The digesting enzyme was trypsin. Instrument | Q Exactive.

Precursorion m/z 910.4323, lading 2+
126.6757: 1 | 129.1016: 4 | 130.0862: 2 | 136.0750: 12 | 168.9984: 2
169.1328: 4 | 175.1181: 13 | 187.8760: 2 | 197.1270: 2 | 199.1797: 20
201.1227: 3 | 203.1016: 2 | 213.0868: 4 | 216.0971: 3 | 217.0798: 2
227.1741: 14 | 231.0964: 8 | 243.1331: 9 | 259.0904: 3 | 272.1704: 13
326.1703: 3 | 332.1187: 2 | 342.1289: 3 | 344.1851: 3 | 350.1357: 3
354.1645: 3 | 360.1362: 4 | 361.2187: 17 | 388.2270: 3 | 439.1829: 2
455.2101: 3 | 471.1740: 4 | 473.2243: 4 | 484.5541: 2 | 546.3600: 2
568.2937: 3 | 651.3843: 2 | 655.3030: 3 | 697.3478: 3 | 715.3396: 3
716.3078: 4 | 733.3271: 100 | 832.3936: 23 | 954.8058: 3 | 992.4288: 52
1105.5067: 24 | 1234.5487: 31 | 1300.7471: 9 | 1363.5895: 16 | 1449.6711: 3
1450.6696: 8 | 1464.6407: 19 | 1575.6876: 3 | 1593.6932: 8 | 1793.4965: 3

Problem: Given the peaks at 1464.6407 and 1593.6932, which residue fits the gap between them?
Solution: Peak-to-peak difference 129.0525; matches glutamate (E), residue mass 129.0426.

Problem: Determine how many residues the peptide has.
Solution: 15 residues long.

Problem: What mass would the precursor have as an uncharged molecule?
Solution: M = (m/z − 1.00728) × 2 = 1818.850 Da.

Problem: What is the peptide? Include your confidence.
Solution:
1) ILETEELC(cam)VPC(cam)DSVR	99%

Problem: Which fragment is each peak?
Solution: 175.1181 is y(1), 361.2187 is y(3), 733.3271 is y(6), 832.3936 is y(7), 992.4288 is y(8), 1105.5067 is y(9), 1234.5487 is y(10), 1363.5895 is y(11), 1464.6407 is y(12), 1593.6932 is y(13), 227.1741 is b(2), 568.2937 is b(5)-H2O, 199.1797 is a(2), 169.1328 is VP-CO internal, 197.1270 is VP internal, 203.1016 is ET-CO internal, 213.0868 is ET-H2O internal, 231.0964 is ET internal, 243.1331 is LE internal, 259.0904 is EE internal, 342.1289 is ETE-H2O internal, 360.1362 is ETE internal, 473.2243 is LETE internal

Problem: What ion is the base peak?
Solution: m/z 733.3271 is y(6): the last 6 residues (PCDSVR), charge 1+.

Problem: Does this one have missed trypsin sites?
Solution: No, none.

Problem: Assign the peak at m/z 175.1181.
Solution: m/z 175.1181 represents y(1), namely the last residue (R), charge 1+.

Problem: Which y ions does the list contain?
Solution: y1, y3, y6, y7, y8, y9, y10, y11, y12 and y13.